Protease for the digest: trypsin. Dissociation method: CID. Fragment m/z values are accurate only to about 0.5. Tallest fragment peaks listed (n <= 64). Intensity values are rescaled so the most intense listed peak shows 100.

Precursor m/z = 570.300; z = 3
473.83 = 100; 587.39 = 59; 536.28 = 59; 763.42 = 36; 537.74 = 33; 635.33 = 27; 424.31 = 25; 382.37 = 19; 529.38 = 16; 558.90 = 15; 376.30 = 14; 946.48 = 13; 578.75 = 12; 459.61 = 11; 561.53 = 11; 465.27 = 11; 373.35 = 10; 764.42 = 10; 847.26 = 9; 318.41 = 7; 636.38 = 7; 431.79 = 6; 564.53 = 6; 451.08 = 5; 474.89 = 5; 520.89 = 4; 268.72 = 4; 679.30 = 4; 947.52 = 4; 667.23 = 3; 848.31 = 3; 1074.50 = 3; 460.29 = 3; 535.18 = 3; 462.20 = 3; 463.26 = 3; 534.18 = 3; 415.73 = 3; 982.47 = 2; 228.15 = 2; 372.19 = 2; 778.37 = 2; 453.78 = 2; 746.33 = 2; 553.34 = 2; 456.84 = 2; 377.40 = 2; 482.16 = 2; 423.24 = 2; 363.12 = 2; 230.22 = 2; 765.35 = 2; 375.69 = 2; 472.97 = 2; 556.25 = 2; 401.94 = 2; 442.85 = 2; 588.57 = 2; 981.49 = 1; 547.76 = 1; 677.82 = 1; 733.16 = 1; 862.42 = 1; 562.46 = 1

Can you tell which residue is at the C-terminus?
The residue is lysine (K).

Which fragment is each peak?
376.30,y1
536.28,y2
268.72,y2(2+)
635.33,y3
318.41,y3(2+)
763.42,y4
382.37,y4(2+)
431.79,y5(2+)
372.19,b2
847.26,b6
424.31,b6(2+)
946.48,b7
473.83,b7(2+)
1074.50,b8
537.74,b8(2+)
587.39,b9(2+)
667.23,b10(2+)
746.33,y4-17
578.75,b9-18(2+) or b9-17(2+)
377.40,y1 isotope
636.38,y3 isotope
764.42,y4 isotope
848.31,b6 isotope
947.52,b7 isotope

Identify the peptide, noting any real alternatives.
1) [+229.1629]-AASC[+57.0215]NNVQVC[+57.0215]K[+229.1629]	high, 99%

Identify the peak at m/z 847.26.
Identity of m/z 847.26: b6 - the first 6 residues (AASCNN), charge 1+.